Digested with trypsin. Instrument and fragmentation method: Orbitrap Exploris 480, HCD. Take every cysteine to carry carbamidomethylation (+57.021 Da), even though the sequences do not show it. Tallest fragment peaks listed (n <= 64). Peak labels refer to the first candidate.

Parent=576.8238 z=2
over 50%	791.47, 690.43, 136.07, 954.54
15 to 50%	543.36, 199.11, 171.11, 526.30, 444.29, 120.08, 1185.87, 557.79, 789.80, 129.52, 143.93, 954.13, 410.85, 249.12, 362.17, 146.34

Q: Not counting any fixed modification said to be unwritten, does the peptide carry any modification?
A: No, none to report.

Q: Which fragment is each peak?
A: 444.29 (y4); 543.36 (y5); 690.43 (y6); 791.47 (y7); 954.54 (y8); 526.30 (y9 2+); 199.11 (b2); 362.17 (b3); 171.11 (a2); 249.12 (internal TF); 120.08 (imm. F); 136.07 (imm. Y)

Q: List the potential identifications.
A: TPYTFVIVGR
Estimated probability: 99%
Other contenders: none

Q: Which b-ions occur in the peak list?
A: b2 and b3.

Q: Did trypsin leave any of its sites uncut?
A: No site was missed.